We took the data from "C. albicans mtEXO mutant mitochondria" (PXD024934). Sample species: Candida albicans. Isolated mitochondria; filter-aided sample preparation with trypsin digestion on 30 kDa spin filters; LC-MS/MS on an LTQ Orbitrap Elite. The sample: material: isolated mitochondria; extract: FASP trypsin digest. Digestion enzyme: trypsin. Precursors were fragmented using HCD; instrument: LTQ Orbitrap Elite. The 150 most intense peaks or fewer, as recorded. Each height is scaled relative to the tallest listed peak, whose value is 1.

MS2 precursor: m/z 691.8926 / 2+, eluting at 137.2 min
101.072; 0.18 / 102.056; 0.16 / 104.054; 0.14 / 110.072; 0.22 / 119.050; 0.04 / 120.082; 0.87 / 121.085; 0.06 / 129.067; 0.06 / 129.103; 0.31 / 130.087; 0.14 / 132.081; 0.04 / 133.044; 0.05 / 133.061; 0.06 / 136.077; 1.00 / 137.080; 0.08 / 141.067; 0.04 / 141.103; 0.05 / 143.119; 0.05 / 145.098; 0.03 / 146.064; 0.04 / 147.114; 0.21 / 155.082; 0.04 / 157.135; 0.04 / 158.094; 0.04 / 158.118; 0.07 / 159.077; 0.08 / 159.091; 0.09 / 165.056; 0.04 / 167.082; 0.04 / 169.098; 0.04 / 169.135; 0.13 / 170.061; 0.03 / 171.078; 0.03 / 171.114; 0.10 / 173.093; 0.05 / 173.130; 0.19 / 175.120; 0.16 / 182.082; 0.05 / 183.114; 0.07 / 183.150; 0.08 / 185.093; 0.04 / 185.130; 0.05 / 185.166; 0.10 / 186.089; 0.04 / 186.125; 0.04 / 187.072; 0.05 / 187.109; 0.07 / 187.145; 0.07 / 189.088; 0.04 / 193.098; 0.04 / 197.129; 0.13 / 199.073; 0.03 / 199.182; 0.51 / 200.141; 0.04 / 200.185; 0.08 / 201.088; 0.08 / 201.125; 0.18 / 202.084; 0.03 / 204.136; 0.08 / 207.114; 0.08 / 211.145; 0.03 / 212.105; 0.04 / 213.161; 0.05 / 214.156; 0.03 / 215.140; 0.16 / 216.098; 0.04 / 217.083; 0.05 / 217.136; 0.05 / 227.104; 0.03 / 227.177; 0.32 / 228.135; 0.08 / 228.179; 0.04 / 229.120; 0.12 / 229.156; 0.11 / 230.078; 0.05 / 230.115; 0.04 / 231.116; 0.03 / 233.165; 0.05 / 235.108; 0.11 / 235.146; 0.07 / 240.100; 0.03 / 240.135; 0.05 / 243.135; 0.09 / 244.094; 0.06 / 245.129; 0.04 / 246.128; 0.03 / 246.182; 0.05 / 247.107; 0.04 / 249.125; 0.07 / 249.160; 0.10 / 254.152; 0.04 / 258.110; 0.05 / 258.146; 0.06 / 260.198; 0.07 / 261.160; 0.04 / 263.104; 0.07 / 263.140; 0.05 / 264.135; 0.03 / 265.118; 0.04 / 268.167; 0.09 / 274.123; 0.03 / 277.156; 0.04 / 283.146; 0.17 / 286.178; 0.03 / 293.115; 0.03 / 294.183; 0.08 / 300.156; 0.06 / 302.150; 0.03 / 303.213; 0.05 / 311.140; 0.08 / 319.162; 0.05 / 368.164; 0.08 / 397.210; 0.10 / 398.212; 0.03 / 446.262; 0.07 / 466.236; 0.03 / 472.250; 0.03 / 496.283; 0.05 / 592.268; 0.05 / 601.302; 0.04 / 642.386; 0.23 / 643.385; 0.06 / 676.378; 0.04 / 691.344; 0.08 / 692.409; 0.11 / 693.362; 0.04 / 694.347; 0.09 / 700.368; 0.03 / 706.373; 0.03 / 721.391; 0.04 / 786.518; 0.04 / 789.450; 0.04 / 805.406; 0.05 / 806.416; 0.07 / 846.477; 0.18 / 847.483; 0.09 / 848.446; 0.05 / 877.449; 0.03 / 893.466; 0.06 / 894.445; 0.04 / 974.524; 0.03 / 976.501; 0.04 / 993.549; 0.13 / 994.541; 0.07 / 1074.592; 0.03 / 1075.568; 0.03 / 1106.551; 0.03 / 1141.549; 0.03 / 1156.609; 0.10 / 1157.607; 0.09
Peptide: LIYFGFPVAEVK
Conf.: firm
PTMs: none; Elemental formula: C70H103N13O16; Precursor mass error: +4.4 ppm; Intensity explained: 42%; Bond coverage: 8 of 11; Species: Candida albicans; Precursor neutral mass: 1381.771 Da
Explained peaks:
imm. Y: 136.077
imm. F: 120.082
a2+: 199.182
b2+: 227.177
y1-H2O+: 129.103
y6+: 642.386
y1+: 147.114
y8+: 846.477
imm. E: 102.056
y1-NH3+: 130.087
y9+: 993.549
y2-NH3+: 229.156
internal PVAE: 397.210
y10+: 1156.609
y8+ iso1: 847.483
internal PVA: 268.167
y10+ iso1: 1157.607
a2+ iso1: 200.185
internal YFG: 368.164
imm. Y iso1: 137.080
y4+: 446.262
internal VAE: 300.156
imm. F iso1: 121.085
y6+ iso1: 643.385
y2+: 246.182
internal PVAEV: 496.283
y7+: 789.450
b2+ iso1: 228.179
internal PVAE iso1: 398.212
internal GFP: 302.150